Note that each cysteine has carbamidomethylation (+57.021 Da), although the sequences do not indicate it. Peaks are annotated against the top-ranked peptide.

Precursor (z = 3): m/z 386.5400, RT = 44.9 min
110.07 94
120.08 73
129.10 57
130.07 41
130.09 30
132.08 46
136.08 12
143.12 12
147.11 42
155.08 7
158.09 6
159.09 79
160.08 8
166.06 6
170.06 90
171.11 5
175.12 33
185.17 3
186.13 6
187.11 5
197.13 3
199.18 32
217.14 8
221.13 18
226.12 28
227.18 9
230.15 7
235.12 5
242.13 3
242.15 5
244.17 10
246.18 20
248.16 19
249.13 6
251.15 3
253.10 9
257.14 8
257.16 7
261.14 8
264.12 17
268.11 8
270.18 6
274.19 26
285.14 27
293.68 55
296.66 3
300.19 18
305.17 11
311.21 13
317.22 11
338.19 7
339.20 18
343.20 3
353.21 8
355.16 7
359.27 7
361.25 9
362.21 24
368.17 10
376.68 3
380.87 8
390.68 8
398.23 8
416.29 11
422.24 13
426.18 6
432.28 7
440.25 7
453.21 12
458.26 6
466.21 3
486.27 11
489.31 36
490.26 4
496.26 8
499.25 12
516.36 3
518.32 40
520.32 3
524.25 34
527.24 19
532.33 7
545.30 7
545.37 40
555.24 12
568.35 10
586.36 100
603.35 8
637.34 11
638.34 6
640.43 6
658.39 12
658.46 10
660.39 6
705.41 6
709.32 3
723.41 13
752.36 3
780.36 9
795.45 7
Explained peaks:
147.11: y1 +K
248.16: y2 +T
361.25: y3 +L
432.28: y4 +A
489.31: y5 +G
586.36: y6 +P
293.68: y6²⁺
723.41: y7 +H
362.21: y7²⁺
486.27: y9²⁺ +TF
129.10: y1-H2O
130.09: y1-NH3
230.15: y2-H2O
568.35: y6-H2O
705.41: y7-H2O
353.21: y7-H2O²⁺
380.87: precursor-NH3³⁺
226.12: int(PGA)
242.15: int(GAL)
339.20: int(PGAL)
343.20: int(GALT)
440.25: int(PGALT)
110.07: imm H
120.08: imm F
159.09: imm W
ID: WTFHPGALTK, 90%
Modified residues: none
Elemental formula: C56H80N14O13
Theoretical neutral mass: 1156.6029 Da
Bond coverage: 8 of 9
Protein match: E3 ubiquitin-protein ligase MIB2 (MIB2, Q96AX9)
Residues: 315-324
Species: Homo sapiens
Stretches of unproven order: T2-F3

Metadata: Sample: Homo sapiens. The peptides result from digestion with trypsin. The fragments were produced by HCD.